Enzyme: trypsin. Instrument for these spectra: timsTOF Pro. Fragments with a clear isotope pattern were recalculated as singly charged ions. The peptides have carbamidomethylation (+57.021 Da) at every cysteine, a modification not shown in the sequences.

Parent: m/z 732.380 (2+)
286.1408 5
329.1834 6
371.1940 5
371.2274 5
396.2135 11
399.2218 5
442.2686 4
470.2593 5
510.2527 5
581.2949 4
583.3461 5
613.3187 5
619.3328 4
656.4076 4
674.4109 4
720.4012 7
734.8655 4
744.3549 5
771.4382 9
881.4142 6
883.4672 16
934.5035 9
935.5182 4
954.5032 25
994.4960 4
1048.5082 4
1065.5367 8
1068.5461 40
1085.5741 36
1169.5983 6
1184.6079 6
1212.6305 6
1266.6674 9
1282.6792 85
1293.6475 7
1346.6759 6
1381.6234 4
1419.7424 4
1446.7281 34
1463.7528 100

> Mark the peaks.
286.1408 (b3); 329.1834 (internal-NK[hydroxyisobutyryl]); 371.1940 (internal-ADIA); 371.2274 (a4); 396.2135 (y2); 399.2218 (b4); 442.2686 (a5); 470.2593 (b5); 510.2527 (y3); 581.2949 (y4); 583.3461 (b6); 720.4012 (b7); 744.3549 (y5); 881.4142 (y6); 883.4672 (b8); 954.5032 (b9); 994.4960 (y7); 1048.5082 (y8-17); 1065.5367 (y8); 1068.5461 (b10); 1282.6792 (b11); 1293.6475 (y10); 1346.6759 (y11-18); 1463.7528 (precursor)

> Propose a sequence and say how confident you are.
1. VADIALHYANK[hydroxyisobutyryl]Y - 90%